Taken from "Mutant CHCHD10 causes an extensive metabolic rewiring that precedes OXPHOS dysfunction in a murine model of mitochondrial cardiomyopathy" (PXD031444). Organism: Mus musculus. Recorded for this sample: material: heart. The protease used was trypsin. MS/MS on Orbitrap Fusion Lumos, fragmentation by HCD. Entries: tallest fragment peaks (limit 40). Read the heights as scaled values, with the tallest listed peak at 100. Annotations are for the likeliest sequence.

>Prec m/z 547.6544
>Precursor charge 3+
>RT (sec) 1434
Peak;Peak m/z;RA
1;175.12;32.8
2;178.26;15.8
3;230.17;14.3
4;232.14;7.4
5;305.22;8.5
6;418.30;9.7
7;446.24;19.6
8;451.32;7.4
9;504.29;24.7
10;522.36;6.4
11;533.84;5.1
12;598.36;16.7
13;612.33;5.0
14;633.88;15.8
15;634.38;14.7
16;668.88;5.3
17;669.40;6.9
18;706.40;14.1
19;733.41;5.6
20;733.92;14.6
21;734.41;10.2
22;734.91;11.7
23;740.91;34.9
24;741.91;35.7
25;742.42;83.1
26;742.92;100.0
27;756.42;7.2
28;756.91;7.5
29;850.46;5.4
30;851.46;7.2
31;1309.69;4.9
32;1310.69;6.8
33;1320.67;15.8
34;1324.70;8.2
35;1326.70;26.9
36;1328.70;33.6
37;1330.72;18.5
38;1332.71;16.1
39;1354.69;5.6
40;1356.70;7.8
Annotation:
| m/z | ion |
|---|---|
| 175.12 | y1 |
| 446.24 | y4 |
| 504.29 | y6^2 |
| 612.33 | y8^2 |
| 418.30 | b1 |
| 634.38 | b3 |
| 533.84 | b4^2 |
| 598.36 | b5^2 |
| 633.88 | b6^2 |
| 669.40 | b7^2 |
| 733.92 | b8^2 |
| 305.22 | cleaved tag |
Candidate: [TMTpro]-ITDK[TMTpro]EAAER
How sure: almost certain, 99%
Modified residues: a TMTpro tag on the N-terminus and a TMTpro tag on K4 | Theoretical neutral mass: 1639.9390 Da | Bonds covered: 7 of 8 | Protein: Regulation of nuclear pre-mRNA domain-containing protein 1B (Rprd1b, Q9CSU0) | Residues: 217-225 | Protein's organism: Mus musculus | Observed mass: 1639.941 Da | Order not fixed by the main ion series: T2-D3